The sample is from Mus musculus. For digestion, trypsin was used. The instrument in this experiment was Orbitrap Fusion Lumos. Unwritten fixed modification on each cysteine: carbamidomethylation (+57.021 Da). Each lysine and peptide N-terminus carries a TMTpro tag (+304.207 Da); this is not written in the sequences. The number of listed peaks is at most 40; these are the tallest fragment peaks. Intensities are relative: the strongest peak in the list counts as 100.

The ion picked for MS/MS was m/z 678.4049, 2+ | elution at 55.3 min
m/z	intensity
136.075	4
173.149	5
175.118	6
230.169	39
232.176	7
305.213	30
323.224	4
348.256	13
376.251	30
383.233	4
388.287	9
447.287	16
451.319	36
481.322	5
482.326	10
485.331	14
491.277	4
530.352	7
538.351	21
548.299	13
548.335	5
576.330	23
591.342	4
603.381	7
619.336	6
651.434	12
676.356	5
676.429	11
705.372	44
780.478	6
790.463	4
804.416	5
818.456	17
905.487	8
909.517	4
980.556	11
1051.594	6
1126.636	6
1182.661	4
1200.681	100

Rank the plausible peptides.
AAEELSK
Match probability: 99%

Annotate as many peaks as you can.
305.213 intact tag | 348.256 a1 | 376.251 b1 | 447.287 b2 | 451.319 y1 | 538.351 y2 | 548.335 a3 | 576.330 b3 | 651.434 y3 | 705.372 b4 | 780.478 y4 | 790.463 a5 | 818.456 b5 | 905.487 b6 | 909.517 y5 | 980.556 y6

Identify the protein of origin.
Programmed cell death 6-interacting protein (Pdcd6ip, Q9WU78), residues 42 to 48.

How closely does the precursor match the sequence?
The m/z calculates to 678.4049, so the error is -0.1 ppm.